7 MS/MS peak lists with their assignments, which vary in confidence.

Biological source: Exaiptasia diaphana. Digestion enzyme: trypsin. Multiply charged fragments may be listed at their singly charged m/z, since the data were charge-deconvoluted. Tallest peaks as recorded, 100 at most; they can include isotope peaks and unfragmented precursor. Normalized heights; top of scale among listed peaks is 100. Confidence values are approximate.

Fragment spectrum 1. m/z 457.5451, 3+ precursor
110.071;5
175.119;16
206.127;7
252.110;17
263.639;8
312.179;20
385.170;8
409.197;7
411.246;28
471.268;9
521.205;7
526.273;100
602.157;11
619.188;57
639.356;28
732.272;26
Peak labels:
y1 +R	175.119
y2 +H	312.179
y3 +V	411.246
y3 2+	206.127
y4 +D	526.273
y4 2+	263.639
y5 +L	639.356
b2 +NH	252.110
b5 +S[Phospho]AE	619.188
b6 +L	732.272
b5-H3PO4	521.205
b5-NH3	602.157
H immonium	110.071
Best match: NHS[Phospho]AELLDVHR [almost certain, 99%]

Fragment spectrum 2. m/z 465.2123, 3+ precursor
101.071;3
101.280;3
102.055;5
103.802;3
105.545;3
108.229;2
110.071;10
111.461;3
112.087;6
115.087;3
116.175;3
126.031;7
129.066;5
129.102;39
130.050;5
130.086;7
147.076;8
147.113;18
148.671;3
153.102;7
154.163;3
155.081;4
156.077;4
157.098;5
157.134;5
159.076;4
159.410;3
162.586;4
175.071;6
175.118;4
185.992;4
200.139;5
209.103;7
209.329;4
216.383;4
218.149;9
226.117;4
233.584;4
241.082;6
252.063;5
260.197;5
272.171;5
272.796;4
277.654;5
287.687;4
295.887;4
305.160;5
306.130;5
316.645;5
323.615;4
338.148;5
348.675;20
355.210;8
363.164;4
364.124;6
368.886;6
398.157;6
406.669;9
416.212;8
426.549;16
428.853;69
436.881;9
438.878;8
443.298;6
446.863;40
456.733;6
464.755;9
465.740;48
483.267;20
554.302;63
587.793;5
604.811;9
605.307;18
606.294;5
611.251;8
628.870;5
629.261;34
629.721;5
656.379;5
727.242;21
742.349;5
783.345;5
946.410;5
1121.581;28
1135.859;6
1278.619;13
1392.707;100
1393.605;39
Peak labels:
y1 +K	147.113
y2 +A	218.149
y3 +H	355.210
y4 +Q	483.267
y5 +A	554.302
y5 2+	277.654
b2 +SS	175.071
b6	727.242
b6 2+	364.124
y1-H2O	129.102
y1-NH3	130.086
y2-H2O	200.139
y10-H3PO4	1121.581
y11-H3PO4 2+	604.811
b6-H3PO4	629.261
b7-H3PO4	742.349
a2	147.076
Q immonium	101.071
H immonium	110.071
R-NH3 immonium	112.087
Best match: SSS[Phospho]RDNLAQHAK [highly likely, 95%]

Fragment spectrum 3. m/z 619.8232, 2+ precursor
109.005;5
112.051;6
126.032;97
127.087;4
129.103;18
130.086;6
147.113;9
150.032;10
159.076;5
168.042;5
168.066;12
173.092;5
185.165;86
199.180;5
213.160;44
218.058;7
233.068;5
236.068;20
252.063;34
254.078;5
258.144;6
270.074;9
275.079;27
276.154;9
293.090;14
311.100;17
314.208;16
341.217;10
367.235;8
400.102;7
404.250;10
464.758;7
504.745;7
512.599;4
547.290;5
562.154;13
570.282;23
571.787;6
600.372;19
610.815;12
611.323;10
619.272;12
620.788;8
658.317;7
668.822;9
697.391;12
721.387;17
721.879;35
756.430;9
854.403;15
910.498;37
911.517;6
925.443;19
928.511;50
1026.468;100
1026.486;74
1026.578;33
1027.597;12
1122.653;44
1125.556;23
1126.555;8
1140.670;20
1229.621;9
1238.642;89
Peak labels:
y1 +K	147.113
y2 +E	276.154
y3 +K	404.250
y5 +PV	600.372
y7 +SS[Phospho]	854.403
y8 +A	925.443
y9 +T	1026.486
y10 +V	1125.556
b2 +IV	213.160
b3 +T	314.208
y1-H2O	129.103
y1-NH3	130.086
y2-H2O	258.144
y7-H3PO4	756.430
y9-H3PO4	928.511
y9-H3PO4 2+	464.758
y9-H2O 2+	504.745
b4-H2O	367.235
a2	185.165
prec-H2O 2+	610.815
prec	1238.642
y10 13C	1126.555
Best match: IVTASS[Phospho]PVKEK [more likely than not, 70%]; or IVTAS[Phospho]SPVKEK [less likely, 25%]
These differ only in where the modification sits.

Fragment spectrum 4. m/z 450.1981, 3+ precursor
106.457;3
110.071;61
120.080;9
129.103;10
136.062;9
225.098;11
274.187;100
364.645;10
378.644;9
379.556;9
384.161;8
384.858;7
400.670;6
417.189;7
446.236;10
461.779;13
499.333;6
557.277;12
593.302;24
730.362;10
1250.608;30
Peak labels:
y2 +VR	274.187
y4 +GD	446.236
y5 +F	593.302
y6 +H	730.362
b2 +HS	225.098
b6 2+	378.644
y10-H3PO4 2+	557.277
H immonium	110.071
F immonium	120.080
Best match: HSS[Phospho]QVHFGDVR [highly likely, 90%]; or HS[Phospho]SQVHFGDVR [less likely, 10%]
These differ only in where the modification sits.

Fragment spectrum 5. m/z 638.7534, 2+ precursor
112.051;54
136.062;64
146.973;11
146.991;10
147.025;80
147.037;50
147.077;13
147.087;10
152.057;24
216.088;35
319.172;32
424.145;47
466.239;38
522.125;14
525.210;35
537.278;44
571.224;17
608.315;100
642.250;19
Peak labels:
y3 +GSR	319.172
y4 +F	466.239
y5 +A	537.278
y6 +A	608.315
b5	522.125
b5-H3PO4	424.145
b7-H3PO4	642.250
Best match: [Gln->pyro-Glu]-QAS[Phospho]DGFAAFGSR [highly likely, 90%]

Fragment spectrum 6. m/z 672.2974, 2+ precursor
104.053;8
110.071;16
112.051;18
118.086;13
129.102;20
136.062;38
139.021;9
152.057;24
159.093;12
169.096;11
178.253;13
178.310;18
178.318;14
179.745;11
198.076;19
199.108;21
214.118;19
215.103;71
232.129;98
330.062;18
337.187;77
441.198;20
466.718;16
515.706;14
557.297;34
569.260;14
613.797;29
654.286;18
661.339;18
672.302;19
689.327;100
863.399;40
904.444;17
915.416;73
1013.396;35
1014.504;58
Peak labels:
y1 +V	118.086
y2 +N	232.129
y5 +PEV	557.297
b9	1013.396
y2-H2O	214.118
y2-NH3	215.103
b7-H3PO4	689.327
b9-H3PO4	915.416
b10-H3PO4	1014.504
prec 2+	672.302
Best match: LTGQGS[Phospho]YPEVNV [more likely than not, 80%]; or LT[Phospho]GQGSYPEVNV [less likely, 10%]
These differ only in where the modification sits.

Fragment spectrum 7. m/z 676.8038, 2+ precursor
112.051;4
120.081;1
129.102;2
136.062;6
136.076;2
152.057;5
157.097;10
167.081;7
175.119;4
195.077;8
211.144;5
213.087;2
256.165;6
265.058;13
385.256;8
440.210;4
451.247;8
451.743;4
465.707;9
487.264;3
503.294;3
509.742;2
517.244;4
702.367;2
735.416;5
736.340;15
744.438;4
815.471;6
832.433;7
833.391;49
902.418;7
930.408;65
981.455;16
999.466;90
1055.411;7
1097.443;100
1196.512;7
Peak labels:
y1 +R	175.119
y3 +PI	385.256
y6 +PSS[Phospho]	736.340
y7 +P	833.391
y9 +PS[Phospho]	1097.443
y10 +V	1196.512
b2 +GV	157.097
b3 +V	256.165
y7-H3PO4	735.416
y8-H3PO4	902.418
y9-H3PO4	999.466
a2	129.102
internal PI	211.144
internal PS[Phospho]	265.058
Best match: GVVPS[Phospho]PPSS[Phospho]PIR [highly likely, 85%]; or GVVPS[Phospho]PPS[Phospho]SPIR [less likely, 10%]
These differ only in where the modification sits.